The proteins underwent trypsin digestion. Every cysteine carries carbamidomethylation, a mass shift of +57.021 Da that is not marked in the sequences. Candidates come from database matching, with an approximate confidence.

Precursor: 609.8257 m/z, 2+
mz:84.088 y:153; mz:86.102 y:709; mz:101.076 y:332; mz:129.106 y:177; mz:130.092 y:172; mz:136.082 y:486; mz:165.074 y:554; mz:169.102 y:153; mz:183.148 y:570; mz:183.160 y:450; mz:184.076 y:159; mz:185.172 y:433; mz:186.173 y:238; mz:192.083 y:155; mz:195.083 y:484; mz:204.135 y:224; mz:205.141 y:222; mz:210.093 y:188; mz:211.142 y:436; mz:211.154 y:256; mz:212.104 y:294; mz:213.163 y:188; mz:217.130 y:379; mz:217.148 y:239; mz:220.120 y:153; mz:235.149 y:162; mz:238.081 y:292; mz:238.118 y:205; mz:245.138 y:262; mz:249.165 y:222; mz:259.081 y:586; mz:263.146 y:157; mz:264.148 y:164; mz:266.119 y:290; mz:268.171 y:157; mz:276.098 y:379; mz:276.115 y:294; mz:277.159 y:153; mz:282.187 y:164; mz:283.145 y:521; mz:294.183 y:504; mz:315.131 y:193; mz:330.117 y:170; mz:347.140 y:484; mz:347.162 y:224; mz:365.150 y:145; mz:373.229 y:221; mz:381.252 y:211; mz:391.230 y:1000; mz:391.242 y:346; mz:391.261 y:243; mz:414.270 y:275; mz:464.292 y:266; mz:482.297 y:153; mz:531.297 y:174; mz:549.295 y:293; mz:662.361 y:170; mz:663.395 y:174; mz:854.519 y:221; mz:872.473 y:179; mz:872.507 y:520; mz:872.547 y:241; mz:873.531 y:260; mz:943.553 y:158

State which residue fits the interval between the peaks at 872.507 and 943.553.
The gap is 71.046, which matches alanine (A), residue mass 71.037.

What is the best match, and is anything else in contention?
M[Oxidation]QAPIIGTPFK (firm, 99%)

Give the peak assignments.
391.23 = y3 | 259.08 = b2-NH3 | 872.51 = y8 | 294.18 = y2 | 347.14 = b3 | 276.10 = b2 | 212.10 = b2-CH4SO | 549.30 = y5 | 854.52 = y8-H2O | 381.25 = internal-PIIG | 531.30 = y5-H2O | 330.12 = b3-NH3 | 662.36 = y6 | 943.55 = y9 | 277.16 = y2-NH3 | 482.30 = internal-PIIGT